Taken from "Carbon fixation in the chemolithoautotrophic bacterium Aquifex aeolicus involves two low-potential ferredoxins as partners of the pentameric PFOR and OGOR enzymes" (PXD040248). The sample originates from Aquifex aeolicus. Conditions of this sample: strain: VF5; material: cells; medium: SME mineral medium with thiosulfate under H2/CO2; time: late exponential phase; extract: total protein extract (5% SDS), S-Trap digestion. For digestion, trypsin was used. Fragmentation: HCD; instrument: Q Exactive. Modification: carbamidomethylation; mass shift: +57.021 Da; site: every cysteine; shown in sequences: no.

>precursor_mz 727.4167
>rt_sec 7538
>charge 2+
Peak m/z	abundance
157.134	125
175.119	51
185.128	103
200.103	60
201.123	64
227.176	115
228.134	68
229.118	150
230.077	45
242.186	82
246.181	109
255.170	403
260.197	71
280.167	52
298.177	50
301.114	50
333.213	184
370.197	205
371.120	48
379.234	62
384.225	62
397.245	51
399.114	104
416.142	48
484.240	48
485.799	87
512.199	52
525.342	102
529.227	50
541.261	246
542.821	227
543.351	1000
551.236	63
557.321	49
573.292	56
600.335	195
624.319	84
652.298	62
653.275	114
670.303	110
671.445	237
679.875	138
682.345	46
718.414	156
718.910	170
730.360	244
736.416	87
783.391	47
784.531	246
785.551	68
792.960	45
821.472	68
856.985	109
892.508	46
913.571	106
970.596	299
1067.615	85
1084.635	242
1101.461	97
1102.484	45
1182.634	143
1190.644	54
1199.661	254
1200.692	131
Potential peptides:
1) (+27.99)-LLDNGELKPLSVK, probability 80%
Neutral mass: 1452.819 Da
Fragment matches: 201.123 int. LS | 227.176 a2 | 229.118 int. LD | 230.077 int. DN | 242.186 int. LK | 246.181 y2 | 255.170 b2 | 280.167 int. PLS-H2O | 298.177 int. PLS | 301.114 int. NGE | 333.213 y3 | 370.197 b3 | 397.245 int. PLSV | 416.142 int. DNGE | 484.240 b4 | 485.799 y9++ | 525.342 y5-H2O | 541.261 b5 | 542.821 y10++ | 543.351 y5 | 600.335 y11++ | 652.298 b6-H2O | 653.275 b6-NH3 | 670.303 b6 | 671.445 y6 | 718.414 parent-H2O++ | 718.910 parent-H2O++ isotope | 783.391 b7 | 784.531 y7 | 913.571 y8 | 970.596 y9 | 1067.615 y10-NH3 | 1084.635 y10 | 1182.634 y11-NH3 | 1190.644 b11-H2O | 1199.661 y11